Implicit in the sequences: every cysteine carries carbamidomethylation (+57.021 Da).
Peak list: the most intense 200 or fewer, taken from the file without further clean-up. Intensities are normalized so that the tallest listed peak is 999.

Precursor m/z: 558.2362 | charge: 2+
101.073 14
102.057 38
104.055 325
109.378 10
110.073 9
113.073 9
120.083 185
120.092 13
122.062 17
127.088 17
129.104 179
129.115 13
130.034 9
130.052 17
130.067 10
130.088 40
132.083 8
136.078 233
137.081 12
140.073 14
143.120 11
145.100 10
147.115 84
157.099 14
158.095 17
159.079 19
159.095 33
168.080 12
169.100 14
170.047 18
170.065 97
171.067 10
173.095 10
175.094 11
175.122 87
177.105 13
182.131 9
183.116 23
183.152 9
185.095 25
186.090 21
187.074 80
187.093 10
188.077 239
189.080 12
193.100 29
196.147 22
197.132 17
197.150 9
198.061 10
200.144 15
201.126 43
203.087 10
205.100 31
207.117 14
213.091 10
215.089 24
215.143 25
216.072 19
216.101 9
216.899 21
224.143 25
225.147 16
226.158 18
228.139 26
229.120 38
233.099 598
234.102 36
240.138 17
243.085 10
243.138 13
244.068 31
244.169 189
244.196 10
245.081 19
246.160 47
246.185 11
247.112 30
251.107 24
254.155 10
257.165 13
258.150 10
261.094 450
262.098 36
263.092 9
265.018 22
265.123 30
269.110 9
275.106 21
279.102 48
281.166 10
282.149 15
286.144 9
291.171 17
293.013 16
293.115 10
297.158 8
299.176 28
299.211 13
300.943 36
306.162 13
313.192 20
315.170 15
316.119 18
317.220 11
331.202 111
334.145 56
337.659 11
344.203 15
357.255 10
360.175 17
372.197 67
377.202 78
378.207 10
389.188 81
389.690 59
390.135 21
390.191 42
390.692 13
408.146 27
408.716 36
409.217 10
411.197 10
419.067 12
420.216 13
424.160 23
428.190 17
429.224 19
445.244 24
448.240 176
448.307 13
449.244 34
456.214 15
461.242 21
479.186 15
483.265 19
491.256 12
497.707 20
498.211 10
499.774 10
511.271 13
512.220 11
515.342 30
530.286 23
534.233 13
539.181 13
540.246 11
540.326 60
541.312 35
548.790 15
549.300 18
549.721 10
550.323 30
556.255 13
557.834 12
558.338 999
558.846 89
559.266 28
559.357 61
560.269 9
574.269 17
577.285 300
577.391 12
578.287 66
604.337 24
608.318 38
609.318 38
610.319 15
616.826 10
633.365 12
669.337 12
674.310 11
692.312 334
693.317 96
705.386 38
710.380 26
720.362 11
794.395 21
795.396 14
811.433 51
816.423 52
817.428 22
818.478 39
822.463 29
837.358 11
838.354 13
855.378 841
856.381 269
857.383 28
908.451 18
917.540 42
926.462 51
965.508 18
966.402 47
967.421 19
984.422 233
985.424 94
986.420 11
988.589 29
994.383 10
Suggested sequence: MEYDEAMAR
How sure: very strong
Mods: none
Molecular formula: C45H70N12O17S2
Precursor mass error: +13.9 ppm
Backbone bonds with an ion: 8 of 8
Species: Brochothrix thermosphacta
Annotation:
855.378	y_7
233.099	a_2
261.094	b_2
692.312	y_6
104.055	M immonium
577.285	y_5
856.381	y_7 M+1
984.422	y_8
136.078	Y immonium
448.240	y_4
693.317	y_6 M+1
985.424	y_8 M+1
175.122	y_1
377.202	y_3
578.287	y_5 M+1
279.102	int(YD)
246.160	y_2
102.057	E immonium
262.098	b_2 M+1
234.102	a_2 M+1
449.244	y_4 M+1
265.123	int(EY-CO)
857.383	y_7 M+2
408.146	int(EYD)
251.107	int(YD-CO)
424.160	b_3
275.106	int(EY-H2O)
390.135	int(EYD-H2O)
245.081	int(DE)
316.119	int(DEA)
360.175	y_3-NH3
428.190	y_7++
158.095	y_1-NH3
479.186	int(YDEA)
838.354	y_7-NH3
129.115	R immonium
137.081	Y immonium M+1
986.420	y_8 M+2
175.094	int(AM-CO)
337.659	y_6-H2O++
378.207	y_3 M+1
243.085	b_2-H2O
203.087	int(AM)
549.721	prec-NH3++
293.115	int(EY)

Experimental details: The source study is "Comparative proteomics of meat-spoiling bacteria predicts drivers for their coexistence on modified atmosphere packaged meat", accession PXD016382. Sample conditions: material: bacterial cells; medium: meat simulation medium; time: exponential growth phase. The proteins had been digested by trypsin. Instrument: Q Exactive HF-X (fragmentation by HCD).